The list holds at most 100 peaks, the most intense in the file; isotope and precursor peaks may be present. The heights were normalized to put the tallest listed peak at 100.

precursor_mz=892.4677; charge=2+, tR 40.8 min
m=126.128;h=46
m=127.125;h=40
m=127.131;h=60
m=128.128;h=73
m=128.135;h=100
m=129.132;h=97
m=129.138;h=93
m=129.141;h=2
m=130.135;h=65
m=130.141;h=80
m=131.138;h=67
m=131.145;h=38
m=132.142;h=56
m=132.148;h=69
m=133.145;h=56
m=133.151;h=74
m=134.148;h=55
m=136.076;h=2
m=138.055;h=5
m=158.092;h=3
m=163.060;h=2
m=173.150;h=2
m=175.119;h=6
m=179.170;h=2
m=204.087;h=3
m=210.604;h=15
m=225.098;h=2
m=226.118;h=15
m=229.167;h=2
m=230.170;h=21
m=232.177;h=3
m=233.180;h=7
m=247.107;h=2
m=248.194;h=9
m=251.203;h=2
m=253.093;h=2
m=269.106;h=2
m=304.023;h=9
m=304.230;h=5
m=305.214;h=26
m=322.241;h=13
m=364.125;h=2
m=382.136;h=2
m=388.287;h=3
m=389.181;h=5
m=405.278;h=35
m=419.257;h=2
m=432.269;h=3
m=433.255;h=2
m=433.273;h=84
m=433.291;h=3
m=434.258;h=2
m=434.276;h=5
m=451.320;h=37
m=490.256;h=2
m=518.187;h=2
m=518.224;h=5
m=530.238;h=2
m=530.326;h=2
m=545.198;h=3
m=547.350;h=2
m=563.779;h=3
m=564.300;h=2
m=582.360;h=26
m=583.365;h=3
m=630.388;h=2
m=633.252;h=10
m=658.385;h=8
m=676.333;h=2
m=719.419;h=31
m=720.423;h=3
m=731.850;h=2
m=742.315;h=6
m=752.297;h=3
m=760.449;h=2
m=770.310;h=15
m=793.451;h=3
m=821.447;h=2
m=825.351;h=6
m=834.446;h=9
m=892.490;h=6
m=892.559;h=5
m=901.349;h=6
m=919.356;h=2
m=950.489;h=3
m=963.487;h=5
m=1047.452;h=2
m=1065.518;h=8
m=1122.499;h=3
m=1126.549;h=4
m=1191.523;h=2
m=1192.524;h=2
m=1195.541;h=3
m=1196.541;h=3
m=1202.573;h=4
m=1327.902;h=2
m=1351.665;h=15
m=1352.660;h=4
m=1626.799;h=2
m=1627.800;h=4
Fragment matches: [(451.320, "y1 +K[TMTpro]"), (582.360, "y2 +M"), (719.419, "y3 +H"), (834.446, "y4 +D"), (963.487, "y5 +E"), (1126.549, "y6 +Y"), (563.779, "y6 2+"), (1351.665, "y8 +PQ"), (676.333, "y8 2+"), (433.273, "b1 +[TMTpro]-Q"), (530.326, "b2 +P"), (658.385, "b3 +Q"), (821.447, "b4 +Y"), (950.489, "b5 +E"), (1065.518, "b6 +D"), (1202.573, "b7 +H"), (405.278, "a1"), (630.388, "a3"), (793.451, "a4"), (225.098, "int DH-CO"), (226.118, "int PQ"), (253.093, "int DH"), (269.106, "int HM"), (364.125, "int EDH-H2O"), (382.136, "int EDH"), (389.181, "int PQY"), (518.224, "int PQYE"), (545.198, "int YEDH"), (633.252, "int PQYED"), (770.310, "int PQYEDH"), (136.076, "immonium Y"), (305.214, "cleaved tag"), (126.128, "tag reporter"), (127.125, "tag reporter"), (127.131, "tag reporter"), (128.128, "tag reporter"), (128.135, "tag reporter"), (129.132, "tag reporter"), (129.138, "tag reporter"), (129.141, "tag reporter"), (130.135, "tag reporter"), (130.141, "tag reporter"), (131.138, "tag reporter"), (131.145, "tag reporter"), (132.142, "tag reporter"), (132.148, "tag reporter"), (133.145, "tag reporter"), (133.151, "tag reporter"), (134.148, "tag reporter"), (434.276, "b1 M+1"), (583.365, "y2 M+1"), (720.423, "y3 M+1"), (1352.660, "y8 M+1")]
Leading candidate: [TMTpro]-QPQYEDHMK[TMTpro] [99%]
Mods: a TMTpro tag on the N-terminus and a TMTpro tag on K9
Formula: C66[13C]14H124N16[15N]4O23S
Precursor mass error: -0.6 ppm
Observed mass: 1782.921 Da
Order taken from the database: none

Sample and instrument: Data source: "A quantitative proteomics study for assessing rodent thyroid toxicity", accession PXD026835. The sample originates from Rattus norvegicus. The sample: strain: Wistar (RjHan:WI), male; material: liver; fraction: 2. Proteolysis: trypsin. Instrument: Q Exactive HF, HCD.